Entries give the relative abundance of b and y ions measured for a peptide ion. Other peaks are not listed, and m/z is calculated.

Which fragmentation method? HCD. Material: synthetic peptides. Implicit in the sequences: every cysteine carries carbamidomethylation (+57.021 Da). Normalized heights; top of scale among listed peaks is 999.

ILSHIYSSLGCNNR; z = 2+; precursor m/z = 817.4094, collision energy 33
175.119 (117) [y1]
227.175 (55) [b2]
289.162 (18) [y2]
314.207 (9) [b3]
403.205 (15) [y3]
451.266 (305) [b4]
563.235 (23) [y4]
564.350 (151) [b5]
620.257 (171) [y5]
660.809 (154) [y11++]
704.325 (120) [y12++]
727.414 (44) [b6]
733.341 (76) [y6]
760.867 (31) [y13++]
814.446 (11) [b7]
820.373 (137) [y7]
901.478 (10) [b8]
907.405 (374) [y8]
1070.468 (999) [y9]
1183.552 (436) [y10]
1320.611 (42) [y11]
1407.643 (98) [y12]

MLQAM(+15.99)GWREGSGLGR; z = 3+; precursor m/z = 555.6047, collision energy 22
175.119 (3) [y1]
245.132 (197) [b2]
373.190 (86) [b3]
402.246 (15) [y4]
416.225 (52) [y8++]
444.228 (22) [b4]
489.278 (10) [y5]
495.736 (23) [b8++]
509.265 (26) [y9++]
537.776 (107) [y10++]
546.299 (23) [y6]
560.257 (18) [b9++]
588.768 (15) [b10++]
591.263 (17) [b5]
611.293 (119) [y11++]
632.284 (12) [b11++]
646.812 (480) [y12++]
675.342 (13) [y7]
710.841 (999) [y13++]
767.383 (189) [y14++]
834.364 (5) [b7]

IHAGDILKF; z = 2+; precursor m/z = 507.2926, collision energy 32
166.086 (650) [y1]
251.150 (781) [b2]
294.181 (679) [y2]
322.187 (196) [b3]
407.265 (85) [y3]
450.751 (519) [y8++]
494.236 (396) [b5]
607.320 (999) [b6]
692.398 (243) [y6]
720.404 (373) [b7]
763.435 (548) [y7]

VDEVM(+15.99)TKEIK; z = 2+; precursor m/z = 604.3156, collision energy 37
147.113 (593) [y1]
215.103 (999) [b2]
260.197 (507) [y2]
344.145 (768) [b3]
383.212 (61) [y6++]
389.239 (145) [y3]
432.747 (129) [y7++]
443.214 (87) [b4]
497.268 (80) [y8++]
517.334 (203) [y4]
554.781 (172) [y9++]
590.249 (20) [b5]
618.382 (359) [y5]
691.297 (18) [b6]
765.417 (454) [y6]
819.392 (41) [b7]
864.486 (198) [y7]
948.434 (102) [b8]
993.529 (126) [y8]
1061.518 (15) [b9]
1108.555 (148) [y9]

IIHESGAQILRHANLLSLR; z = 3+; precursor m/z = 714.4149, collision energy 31
175.119 (101) [y1]
227.175 (68) [b2]
364.234 (302) [b3]
493.277 (76) [b4]
540.325 (23) [y9++]
580.309 (32) [b5]
653.409 (10) [y11++]
717.439 (32) [y12++]
752.957 (40) [y13++]
781.468 (212) [y14++]
786.483 (30) [y7]
824.984 (893) [y15++]
889.505 (999) [y16++]
923.542 (56) [y8]
958.035 (668) [y17++]
1014.577 (29) [y18++]

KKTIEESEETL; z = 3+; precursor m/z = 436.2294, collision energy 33
129.102 (495) [b2++]
132.102 (999) [y1]
233.150 (267) [y2]
257.197 (98) [b2]
300.689 (8) [b5++]
358.245 (45) [b3]
365.211 (22) [b6++]
408.727 (53) [b7++]
471.329 (47) [b4]
473.248 (136) [b8++]
537.769 (88) [b9++]
588.293 (18) [b10++]
600.372 (59) [b5]
729.414 (68) [b6]
816.446 (75) [b7]
945.489 (104) [b8]
1074.531 (55) [b9]

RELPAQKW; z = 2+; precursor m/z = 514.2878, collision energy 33
205.097 (71) [y1]
248.648 (67) [b4++]
284.166 (30) [b5++]
286.151 (34) [b2]
333.192 (198) [y2]
399.235 (254) [b3]
412.243 (13) [b7++]
461.251 (6) [y3]
496.288 (28) [b4]
532.288 (5) [y4]
567.325 (530) [b5]
629.341 (36) [y5]
695.383 (999) [b6]
742.425 (5) [y6]
823.478 (192) [b7]

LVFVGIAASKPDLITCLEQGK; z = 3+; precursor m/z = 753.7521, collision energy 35
147.113 (279) [y1]
204.134 (296) [y2]
213.160 (999) [b2]
332.193 (256) [y3]
360.228 (516) [b3]
461.235 (117) [y4]
574.320 (118) [y5]
637.326 (83) [y11++]
701.374 (178) [y12++]
734.350 (172) [y6]
780.409 (161) [y14++]
815.927 (244) [y15++]
835.398 (523) [y7]
872.469 (143) [y16++]
900.980 (443) [y17++]
948.482 (227) [y8]
950.514 (291) [y18++]
1024.048 (178) [y19++]
1028.561 (155) [b19++]
1273.646 (607) [y11]

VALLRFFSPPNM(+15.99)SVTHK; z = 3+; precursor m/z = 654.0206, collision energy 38
147.113 (827) [y1]
171.113 (674) [b2]
284.172 (534) [y2]
284.197 (181) [b3]
385.219 (520) [y3]
465.229 (133) [y8++]
484.288 (86) [y4]
513.755 (240) [y9++]
553.382 (295) [b5]
571.320 (197) [y5]
700.450 (141) [b6]
718.355 (153) [y6]
832.398 (194) [y7]
847.519 (217) [b7]
895.475 (70) [y15++]
929.451 (298) [y8]
934.551 (999) [b8]
1026.504 (117) [y9]

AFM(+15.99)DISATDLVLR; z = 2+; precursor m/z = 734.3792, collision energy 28
175.119 (43) [y1]
219.113 (76) [b2]
288.203 (66) [y2]
366.148 (72) [b3]
387.271 (44) [y3]
481.175 (332) [b4]
494.295 (3) [y9++]
500.355 (70) [y4]
594.259 (103) [b5]
615.382 (61) [y5]
625.326 (109) [y11++]
681.291 (34) [b6]
698.861 (30) [y12++]
716.430 (151) [y6]
752.328 (10) [b7]
787.467 (248) [y7]
853.376 (5) [b8]
874.499 (999) [y8]
968.403 (5) [b9]
987.583 (136) [y9]
1081.487 (4) [b10]
1102.610 (243) [y10]
1180.555 (3) [b11]
1249.646 (60) [y11]
1293.640 (2) [b12]

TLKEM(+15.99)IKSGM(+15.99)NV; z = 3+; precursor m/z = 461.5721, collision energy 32
118.086 (573) [y1]
215.139 (999) [b2]
232.129 (165) [y2]
343.234 (103) [b3]
472.277 (329) [b4]
502.776 (336) [b9++]
576.294 (272) [b10++]
584.789 (122) [y10++]
619.312 (364) [b5]
633.315 (279) [b11++]
732.396 (370) [b6]

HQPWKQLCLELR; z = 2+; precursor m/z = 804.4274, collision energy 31
175.119 (38) [y1]
266.125 (715) [b2]
288.203 (83) [y2]
363.178 (4) [b3]
417.246 (9) [y3]
530.303 (24) [y8++]
549.257 (10) [b4]
623.342 (22) [y9++]
671.869 (125) [y10++]
677.352 (6) [b5]
690.360 (38) [y5]
735.898 (23) [y11++]
803.444 (55) [y6]
918.494 (4) [b7]
931.503 (94) [y7]
1059.598 (72) [y8]
1191.609 (4) [b9]
1245.677 (39) [y9]
1320.652 (15) [b10]
1342.730 (999) [y10]
1433.736 (6) [b11]
1470.789 (11) [y11]